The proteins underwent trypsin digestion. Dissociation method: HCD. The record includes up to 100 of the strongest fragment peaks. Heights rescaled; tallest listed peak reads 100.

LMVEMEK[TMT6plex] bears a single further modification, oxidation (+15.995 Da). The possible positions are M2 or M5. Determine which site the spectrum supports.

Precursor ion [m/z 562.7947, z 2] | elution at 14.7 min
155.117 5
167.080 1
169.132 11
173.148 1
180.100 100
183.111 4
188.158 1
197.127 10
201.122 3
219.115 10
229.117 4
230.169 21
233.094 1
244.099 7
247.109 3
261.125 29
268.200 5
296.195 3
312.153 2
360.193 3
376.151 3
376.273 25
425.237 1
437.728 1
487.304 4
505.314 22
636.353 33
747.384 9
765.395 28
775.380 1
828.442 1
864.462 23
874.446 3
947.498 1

The modification must be on M2, not on M5, to fit b2 at 261.125, y3 at 636.353 and y4 at 765.395. Assigned site M2: LM[Oxidation]VEMEK[TMT6plex].

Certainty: confident
Matched peaks:
636.353	y3
261.125	b2
765.395	y4
376.273	y1
864.462	y5
505.314	y2
230.169	intact tag
197.127	b2-CH4SO
219.115	int. M[Oxidation]V-CO
747.384	y4-H2O
229.117	int. VE
487.304	y2-H2O
247.109	int. M[Oxidation]V
360.193	b3
376.151	int. M[Oxidation]VE
201.122	int. VE-CO
296.195	b3-CH4SO
947.498	y6-CH4SO
425.237	b4-CH4SO